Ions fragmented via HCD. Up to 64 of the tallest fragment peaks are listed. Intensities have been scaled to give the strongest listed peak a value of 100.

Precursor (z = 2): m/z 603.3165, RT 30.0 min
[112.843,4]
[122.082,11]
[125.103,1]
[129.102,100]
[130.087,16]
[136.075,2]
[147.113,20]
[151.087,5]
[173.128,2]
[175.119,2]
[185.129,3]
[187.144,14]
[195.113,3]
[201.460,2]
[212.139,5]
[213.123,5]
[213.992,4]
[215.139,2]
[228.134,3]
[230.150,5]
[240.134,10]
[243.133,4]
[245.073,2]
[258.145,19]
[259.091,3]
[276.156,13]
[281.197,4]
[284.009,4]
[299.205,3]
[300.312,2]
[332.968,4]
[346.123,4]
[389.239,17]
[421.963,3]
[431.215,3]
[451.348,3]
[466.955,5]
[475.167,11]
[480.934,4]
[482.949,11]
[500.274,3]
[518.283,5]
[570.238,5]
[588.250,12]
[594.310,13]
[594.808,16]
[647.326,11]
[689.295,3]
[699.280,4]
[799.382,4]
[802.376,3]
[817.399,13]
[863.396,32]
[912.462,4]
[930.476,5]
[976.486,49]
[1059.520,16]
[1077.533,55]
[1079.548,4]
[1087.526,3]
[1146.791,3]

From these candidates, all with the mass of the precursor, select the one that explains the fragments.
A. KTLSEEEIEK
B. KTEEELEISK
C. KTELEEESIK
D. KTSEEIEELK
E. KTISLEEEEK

Option: A; peptide: KTLSEEEIEK.

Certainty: 99%
Marked peaks:
  147.113 y1
  276.156 y2
  389.239 y3
  518.283 y4
  647.326 y5
  863.396 y7
  976.486 y8
  1077.533 y9
  230.150 b2
  817.399 b7
  930.476 b8
  1059.520 b9
  129.102 y1-H2O
  130.087 y1-NH3
  258.145 y2-H2O
  500.274 y4-H2O
  212.139 b2-H2O
  213.123 b2-NH3
  799.382 b7-H2O
  912.462 b8-H2O
  594.310 parent-H2O(2+)
  594.808 parent-NH3(2+)
  187.144 internal TL-CO
  215.139 internal TL
  243.133 internal EI
  259.091 internal EE
  346.123 internal SEE
  431.215 internal TLSE
  475.167 internal SEEE